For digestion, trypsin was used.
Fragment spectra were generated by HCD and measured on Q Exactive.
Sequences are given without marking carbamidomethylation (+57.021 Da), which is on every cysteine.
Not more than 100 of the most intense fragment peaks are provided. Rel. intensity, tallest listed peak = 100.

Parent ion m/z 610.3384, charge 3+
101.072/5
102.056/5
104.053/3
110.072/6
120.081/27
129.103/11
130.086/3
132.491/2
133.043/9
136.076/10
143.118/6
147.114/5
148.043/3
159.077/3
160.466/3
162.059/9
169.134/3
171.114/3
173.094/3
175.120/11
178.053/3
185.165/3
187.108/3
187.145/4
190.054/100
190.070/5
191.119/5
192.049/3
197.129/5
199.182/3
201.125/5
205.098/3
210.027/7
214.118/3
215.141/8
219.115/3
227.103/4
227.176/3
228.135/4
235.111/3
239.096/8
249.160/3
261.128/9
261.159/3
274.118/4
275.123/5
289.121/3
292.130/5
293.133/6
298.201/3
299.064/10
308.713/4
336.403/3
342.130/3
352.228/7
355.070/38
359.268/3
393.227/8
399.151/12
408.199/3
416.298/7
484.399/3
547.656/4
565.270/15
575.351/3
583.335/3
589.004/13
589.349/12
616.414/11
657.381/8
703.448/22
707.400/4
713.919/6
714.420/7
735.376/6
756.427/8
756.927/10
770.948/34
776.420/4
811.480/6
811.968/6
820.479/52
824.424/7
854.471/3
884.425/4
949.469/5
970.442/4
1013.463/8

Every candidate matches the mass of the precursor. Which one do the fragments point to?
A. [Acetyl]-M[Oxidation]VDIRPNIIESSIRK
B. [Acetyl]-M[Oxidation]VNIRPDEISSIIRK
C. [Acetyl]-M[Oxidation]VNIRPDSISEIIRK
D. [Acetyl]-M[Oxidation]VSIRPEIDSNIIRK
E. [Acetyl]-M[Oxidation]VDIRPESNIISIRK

It's B: [Acetyl]-M[Oxidation]VNIRPDEISSIIRK. The matched b and y ions number 7 for A, 14 for B, 9 for C, 6 for D and 8 for E.

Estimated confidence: 99%
Peak assignments: 147.11 = y1 | 416.30 = y3 | 616.41 = y5 | 308.71 = y5^2 | 703.45 = y6 | 352.23 = y6^2 | 657.38 = y11^2 | 713.92 = y12^2 | 770.95 = y13^2 | 820.48 = y14^2 | 190.05 = b1 | 289.12 = b2 | 884.43 = b7 | 1013.46 = b8 | 129.10 = y1-18 | 130.09 = y1-17 | 811.48 = y14-18^2 | 811.97 = y14-17^2 | 949.47 = b8-64 | 162.06 = a1 | 261.13 = a2 | 589.00 = precursor-64^3 | 199.18 = internal-II-28 | 201.13 = internal-IS | 214.12 = internal-VN | 227.18 = internal-II | 228.14 = internal-NI | 342.13 = internal-PDE | 102.06 = E immonium | 104.05 = M immonium | 714.42 = y12^2 M+1